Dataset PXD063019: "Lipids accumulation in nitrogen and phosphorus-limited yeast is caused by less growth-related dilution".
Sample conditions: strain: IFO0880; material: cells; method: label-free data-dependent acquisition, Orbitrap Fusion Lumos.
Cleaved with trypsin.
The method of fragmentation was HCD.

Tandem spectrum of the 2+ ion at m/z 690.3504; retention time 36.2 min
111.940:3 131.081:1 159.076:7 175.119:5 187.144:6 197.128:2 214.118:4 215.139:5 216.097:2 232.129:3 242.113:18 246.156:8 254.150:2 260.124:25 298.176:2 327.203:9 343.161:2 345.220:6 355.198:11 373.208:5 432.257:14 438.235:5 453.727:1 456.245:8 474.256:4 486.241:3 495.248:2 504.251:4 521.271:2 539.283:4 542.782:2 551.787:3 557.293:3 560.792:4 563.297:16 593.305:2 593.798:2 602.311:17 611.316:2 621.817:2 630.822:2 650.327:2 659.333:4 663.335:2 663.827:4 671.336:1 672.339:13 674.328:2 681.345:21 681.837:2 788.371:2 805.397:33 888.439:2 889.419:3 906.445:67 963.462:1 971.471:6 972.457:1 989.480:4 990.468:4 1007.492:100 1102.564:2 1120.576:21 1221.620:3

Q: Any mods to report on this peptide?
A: No reportable modification.

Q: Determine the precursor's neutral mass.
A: It is 1378.686 Da, since (m/z − 1.00728) × 2 gives that value.

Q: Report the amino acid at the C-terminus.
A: Residue: arginine (R).

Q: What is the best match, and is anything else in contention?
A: TGTLTTNQMSVAR
Conf.: 0.99
Other contenders: none

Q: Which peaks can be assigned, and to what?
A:
y1: 175.119
y2: 246.156
y4: 432.257
y5: 563.297
y7: 805.397
y8: 906.445
y8 2+: 453.727
y9: 1007.492
y9 2+: 504.251
y10: 1120.576
y10 2+: 560.792
y11: 1221.620
y11 2+: 611.316
b2: 159.076
b3: 260.124
b4: 373.208
b5: 474.256
y6-NH3: 674.328
y7-NH3: 788.371
y8-H2O: 888.439
y8-NH3: 889.419
y9-H2O: 989.480
y9-NH3: 990.468
y9-H2O 2+: 495.248
y10-H2O: 1102.564
y10-H2O 2+: 551.787
y11-H2O 2+: 602.311
y12-H2O 2+: 630.822
b3-H2O: 242.113
b4-H2O: 355.198
b5-H2O: 456.245
b6-H2O: 557.293
b7-H2O: 671.336
a2: 131.081
a3: 232.129
prec-H2O 2+: 681.345
prec-NH3 2+: 681.837
internal TL-CO: 187.144
internal TL-H2O: 197.128
internal TL: 215.139
internal TN: 216.097

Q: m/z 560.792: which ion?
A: m/z 560.792 is identified as y10 2+, representing the last 10 residues (LTTNQMSVAR), charge 2+.